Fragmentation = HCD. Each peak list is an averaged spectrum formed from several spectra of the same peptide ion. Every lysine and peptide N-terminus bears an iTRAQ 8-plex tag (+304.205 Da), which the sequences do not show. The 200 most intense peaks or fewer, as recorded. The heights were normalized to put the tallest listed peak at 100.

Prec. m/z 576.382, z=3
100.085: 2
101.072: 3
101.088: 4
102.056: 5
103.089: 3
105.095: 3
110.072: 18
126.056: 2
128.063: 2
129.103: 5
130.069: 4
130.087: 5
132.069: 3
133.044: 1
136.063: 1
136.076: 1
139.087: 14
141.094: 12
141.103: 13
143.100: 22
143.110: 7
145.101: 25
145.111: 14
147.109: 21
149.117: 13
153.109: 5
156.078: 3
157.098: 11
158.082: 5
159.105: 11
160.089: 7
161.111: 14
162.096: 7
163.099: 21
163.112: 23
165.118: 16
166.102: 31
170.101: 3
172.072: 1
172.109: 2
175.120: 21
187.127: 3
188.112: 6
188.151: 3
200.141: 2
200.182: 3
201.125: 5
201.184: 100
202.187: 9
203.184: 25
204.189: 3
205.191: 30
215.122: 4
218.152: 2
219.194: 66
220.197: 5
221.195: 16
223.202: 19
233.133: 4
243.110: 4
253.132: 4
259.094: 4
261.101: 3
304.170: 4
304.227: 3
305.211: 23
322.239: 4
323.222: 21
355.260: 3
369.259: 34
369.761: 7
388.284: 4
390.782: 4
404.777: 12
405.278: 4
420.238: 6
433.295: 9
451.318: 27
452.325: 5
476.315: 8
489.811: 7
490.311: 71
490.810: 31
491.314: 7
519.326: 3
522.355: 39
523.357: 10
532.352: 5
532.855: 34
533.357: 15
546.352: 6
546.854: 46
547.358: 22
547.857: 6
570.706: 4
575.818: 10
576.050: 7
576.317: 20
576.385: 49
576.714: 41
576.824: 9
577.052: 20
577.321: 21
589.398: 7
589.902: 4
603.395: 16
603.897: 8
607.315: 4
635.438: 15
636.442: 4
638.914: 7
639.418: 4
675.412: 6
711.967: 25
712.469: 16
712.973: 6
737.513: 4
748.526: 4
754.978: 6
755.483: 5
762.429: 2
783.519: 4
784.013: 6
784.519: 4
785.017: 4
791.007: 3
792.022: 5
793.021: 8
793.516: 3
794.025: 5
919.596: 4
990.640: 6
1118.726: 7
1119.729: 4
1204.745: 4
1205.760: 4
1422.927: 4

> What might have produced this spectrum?
KAGNLIAK 0.99

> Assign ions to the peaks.
- 243.110: internal AGN
- 305.211: whole tag
- 369.259: b1²⁺
- 369.761: b1²⁺+i
- 404.777: b2²⁺
- 405.278: b2²⁺+i
- 433.295: b3²⁺
- 451.318: y1
- 452.325: y1+i
- 490.311: b4²⁺
- 490.810: b4²⁺+i
- 491.314: b4²⁺+2i
- 522.355: y2
- 523.357: y2+i
- 546.854: b5²⁺
- 547.358: b5²⁺+i
- 547.857: b5²⁺+2i
- 570.706: precursor-NH3³⁺
- 576.385: precursor³⁺
- 576.714: precursor³⁺+i
- 577.052: precursor³⁺+2i
- 603.395: b6²⁺
- 603.897: b6²⁺+i
- 635.438: y3
- 636.442: y3+i
- 638.914: b7²⁺
- 639.418: b7²⁺+i
- 737.513: b1
- 748.526: y4
- 919.596: y6

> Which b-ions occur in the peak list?
b1, b2, b3, b4, b5, b6 and b7.

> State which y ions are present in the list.
y1, y2, y3, y4 and y6.

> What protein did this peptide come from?
Nus factor SuhB (suhB, P0ADG4), residues 14 to 21.

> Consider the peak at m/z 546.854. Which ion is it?
The peak at m/z 546.854 is the ion b5²⁺, which here means the first 5 residues (KAGNL), charge 2+.